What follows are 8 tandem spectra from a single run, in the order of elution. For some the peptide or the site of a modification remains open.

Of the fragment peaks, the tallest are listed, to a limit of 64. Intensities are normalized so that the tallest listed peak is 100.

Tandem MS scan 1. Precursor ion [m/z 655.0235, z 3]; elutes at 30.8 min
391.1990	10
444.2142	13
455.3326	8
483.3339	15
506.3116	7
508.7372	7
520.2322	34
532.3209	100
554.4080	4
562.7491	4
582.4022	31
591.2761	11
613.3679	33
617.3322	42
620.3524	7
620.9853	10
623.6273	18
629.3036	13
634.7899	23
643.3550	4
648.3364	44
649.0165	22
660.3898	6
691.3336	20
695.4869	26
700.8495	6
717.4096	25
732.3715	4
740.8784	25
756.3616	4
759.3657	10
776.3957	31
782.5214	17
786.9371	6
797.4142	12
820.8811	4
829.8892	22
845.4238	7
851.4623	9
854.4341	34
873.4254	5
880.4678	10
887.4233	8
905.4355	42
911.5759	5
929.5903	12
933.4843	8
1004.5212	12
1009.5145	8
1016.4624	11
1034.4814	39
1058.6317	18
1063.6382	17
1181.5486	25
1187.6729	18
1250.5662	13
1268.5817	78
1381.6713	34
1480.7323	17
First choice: IK[Methyl]NIVISFEEQKEESR
Assignment confidence: 90%
Mods: methylation on K2
Protein: Small ribosomal subunit protein uS15c (rps15, P56805)
Species: Arabidopsis thaliana
What each peak is: 391.1990 y3, 444.2142 y7-18^2, 483.3339 b4, 508.7372 y8-18^2, 520.2322 y4, 554.4080 a5, 582.4022 b5, 591.2761 y9^2, 617.3322 y15^3, 634.7899 y10^2, 648.3364 y5, 649.0165 precursor-18^3, 691.3336 y11^2, 695.4869 b6, 732.3715 y12-17^2, 740.8784 y12^2, 759.3657 y6-17, 776.3957 y6, 782.5214 b7, 786.9371 b13^2, 797.4142 y13^2, 845.4238 y14-18^2, 851.4623 b14^2, 854.4341 y14^2, 887.4233 y7-18, 905.4355 y7, 911.5759 b8-18, 929.5903 b8, 1016.4624 y8-18, 1034.4814 y8, 1058.6317 b9, 1181.5486 y9, 1187.6729 b10, 1250.5662 y10-18, 1268.5817 y10, 1381.6713 y11, 1480.7323 y12

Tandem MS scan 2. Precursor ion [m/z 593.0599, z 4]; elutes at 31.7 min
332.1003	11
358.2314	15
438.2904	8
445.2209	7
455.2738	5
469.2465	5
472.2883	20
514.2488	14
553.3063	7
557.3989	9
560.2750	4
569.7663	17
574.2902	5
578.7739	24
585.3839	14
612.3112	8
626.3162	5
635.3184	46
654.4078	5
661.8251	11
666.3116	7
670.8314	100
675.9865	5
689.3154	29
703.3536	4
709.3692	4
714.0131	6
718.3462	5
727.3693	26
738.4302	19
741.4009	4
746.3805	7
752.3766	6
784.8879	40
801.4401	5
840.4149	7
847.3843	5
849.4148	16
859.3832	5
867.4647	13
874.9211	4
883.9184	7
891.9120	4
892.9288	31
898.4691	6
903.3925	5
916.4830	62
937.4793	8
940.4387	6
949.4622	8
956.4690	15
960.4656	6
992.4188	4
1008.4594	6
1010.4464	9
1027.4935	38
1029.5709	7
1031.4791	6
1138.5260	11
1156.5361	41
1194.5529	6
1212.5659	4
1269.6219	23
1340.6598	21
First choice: unidentified

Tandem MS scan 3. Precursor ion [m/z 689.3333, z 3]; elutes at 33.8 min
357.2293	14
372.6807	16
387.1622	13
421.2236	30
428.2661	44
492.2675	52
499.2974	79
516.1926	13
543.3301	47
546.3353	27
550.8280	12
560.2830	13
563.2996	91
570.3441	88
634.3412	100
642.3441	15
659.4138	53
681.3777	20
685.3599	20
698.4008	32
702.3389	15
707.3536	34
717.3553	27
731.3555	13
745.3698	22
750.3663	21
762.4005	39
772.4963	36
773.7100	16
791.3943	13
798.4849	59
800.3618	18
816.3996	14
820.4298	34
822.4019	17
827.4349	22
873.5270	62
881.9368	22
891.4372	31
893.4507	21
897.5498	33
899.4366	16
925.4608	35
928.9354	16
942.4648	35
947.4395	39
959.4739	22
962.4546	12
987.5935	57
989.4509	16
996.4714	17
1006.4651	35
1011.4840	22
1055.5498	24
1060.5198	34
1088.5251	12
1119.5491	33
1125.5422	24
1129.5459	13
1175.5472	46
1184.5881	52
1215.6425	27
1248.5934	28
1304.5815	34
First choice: DTSTEVK[Carbamidomethyl]ELDEQAAAVM[Oxidation]R
Assignment confidence: 70%
What each peak is: 421.2236 y3, 428.2661 y4-64, 492.2675 y4, 499.2974 y5-64, 516.1926 b5-18, 560.2830 y10^2, 563.2996 y5, 634.3412 y6, 685.3599 y12-64^2, 698.4008 y7-64, 717.3553 y12^2, 745.3698 y7-17, 762.4005 y7, 822.4019 y14-18^2, 827.4349 y8-64, 881.9368 y15^2, 891.4372 y8, 893.4507 y16-64^2, 925.4608 y16^2, 942.4648 y9-64, 947.4395 b8, 989.4509 y9-17, 1006.4651 y9, 1055.5498 y10-64, 1060.5198 b9, 1119.5491 y10, 1175.5472 b10, 1184.5881 y11-64, 1248.5934 y11, 1304.5815 b11

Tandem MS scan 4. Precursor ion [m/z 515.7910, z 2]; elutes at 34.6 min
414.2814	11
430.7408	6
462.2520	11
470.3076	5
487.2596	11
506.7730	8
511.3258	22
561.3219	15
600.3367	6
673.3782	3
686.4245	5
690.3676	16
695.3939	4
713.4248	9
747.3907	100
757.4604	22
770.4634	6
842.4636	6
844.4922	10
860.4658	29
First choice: GLIGEVIC[Carbamidomethyl]R[Methyl]
Assignment confidence: 85%
Mods: carbamidomethylation on C8 and methylation on R9
Protein: Nucleoside diphosphate kinase 1 (NDK1, P39207)
Species: Arabidopsis thaliana
What each peak is: 430.7408 y7^2, 462.2520 y3, 561.3219 y4, 690.3676 y5, 747.3907 y6, 842.4636 y7-18, 860.4658 y7

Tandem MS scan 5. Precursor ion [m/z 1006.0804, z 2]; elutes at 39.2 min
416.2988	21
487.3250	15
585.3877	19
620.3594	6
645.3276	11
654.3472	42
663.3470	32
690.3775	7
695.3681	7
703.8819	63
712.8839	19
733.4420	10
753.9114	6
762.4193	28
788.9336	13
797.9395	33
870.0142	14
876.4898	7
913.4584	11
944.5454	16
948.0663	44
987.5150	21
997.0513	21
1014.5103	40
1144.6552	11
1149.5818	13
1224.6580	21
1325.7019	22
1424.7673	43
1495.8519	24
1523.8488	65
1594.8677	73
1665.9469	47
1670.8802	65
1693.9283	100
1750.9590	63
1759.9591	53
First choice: DRPPGYLNTPLTVVAVGIK with an M+1 precursor
Assignment confidence: 99%
Mods: none
What each peak is: 487.3250 y5, 654.3472 b12-18^2, 663.3470 b12^2, 703.8819 b13-18^2, 712.8839 b13^2, 753.9114 b14-17^2, 762.4193 b14^2, 788.9336 b15-18^2, 797.9395 b15^2, 870.0142 y17^2, 913.4584 b8, 948.0663 y18^2, 997.0513 precursor-17^2, 1014.5103 b9, 1224.6580 b11, 1325.7019 b12, 1424.7673 b13, 1523.8488 b14, 1594.8677 b15, 1665.9469 a16, 1693.9283 b16, 1750.9590 b17

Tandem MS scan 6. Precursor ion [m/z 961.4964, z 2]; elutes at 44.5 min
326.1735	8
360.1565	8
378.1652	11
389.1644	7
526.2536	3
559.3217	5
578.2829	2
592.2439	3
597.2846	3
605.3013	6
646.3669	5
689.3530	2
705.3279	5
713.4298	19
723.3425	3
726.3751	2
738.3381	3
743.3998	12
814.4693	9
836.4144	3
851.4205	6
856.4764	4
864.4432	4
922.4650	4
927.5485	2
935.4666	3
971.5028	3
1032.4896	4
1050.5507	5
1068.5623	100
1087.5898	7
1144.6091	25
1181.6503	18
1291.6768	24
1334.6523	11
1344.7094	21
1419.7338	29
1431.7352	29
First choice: FETLSYLPDLSD[Dehydrated]VELAK
Assignment confidence: 50%
Next best: FETLSYLPDLS[Dehydrated]DVELAK (confidence 20%); FETLSYLPDLSDVE[Dehydrated]LAK (confidence 15%)
The site of the modification is ambiguous.
What each peak is (top candidate): 326.1735 internal LPD, 360.1565 b3-18, 378.1652 b3, 578.2829 b5, 723.3425 b6-18, 726.3751 y7-17, 743.3998 y7, 836.4144 b7-18, 856.4764 y8, 971.5028 y9, 1050.5507 y10-18, 1068.5623 y10, 1181.6503 y11, 1344.7094 y12, 1431.7352 y13

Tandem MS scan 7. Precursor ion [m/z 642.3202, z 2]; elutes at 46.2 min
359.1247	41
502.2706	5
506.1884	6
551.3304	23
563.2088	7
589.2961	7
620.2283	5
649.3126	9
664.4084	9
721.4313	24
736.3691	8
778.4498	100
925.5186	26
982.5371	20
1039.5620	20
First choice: [Formyl]-SEGGFGGLGSLFK
Assignment confidence: 80%
Next best: S[Formyl]EGGFGGLGSLFK (confidence 5%)
The site of the modification is ambiguous.
What each peak is (top candidate): 359.1247 b4, 506.1884 b5, 563.2088 b6, 620.2283 b7, 664.4084 y6, 721.4313 y7, 778.4498 y8, 925.5186 y9, 982.5371 y10, 1039.5620 y11

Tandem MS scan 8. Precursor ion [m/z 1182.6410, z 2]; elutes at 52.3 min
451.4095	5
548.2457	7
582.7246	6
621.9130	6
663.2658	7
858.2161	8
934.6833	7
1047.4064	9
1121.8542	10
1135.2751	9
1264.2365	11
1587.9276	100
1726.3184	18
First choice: DM[Oxidation]TALDIPVVVPYSILFNLAR with an M+1 precursor
Assignment confidence: 60%
What each peak is: 548.2457 b5, 663.2658 b6, 1587.9276 y14

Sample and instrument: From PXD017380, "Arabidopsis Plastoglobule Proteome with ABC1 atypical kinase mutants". The origin of the sample is Arabidopsis thaliana. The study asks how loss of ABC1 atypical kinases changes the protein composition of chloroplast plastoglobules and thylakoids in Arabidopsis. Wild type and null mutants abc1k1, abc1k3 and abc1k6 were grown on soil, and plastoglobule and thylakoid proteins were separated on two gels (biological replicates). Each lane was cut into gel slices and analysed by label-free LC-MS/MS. Sample details: strain: Col-0; time: 2.5 weeks growth; medium: soil, 16 hour photoperiod. Proteolysis was carried out with trypsin. Tandem mass spectra were obtained on Q Exactive.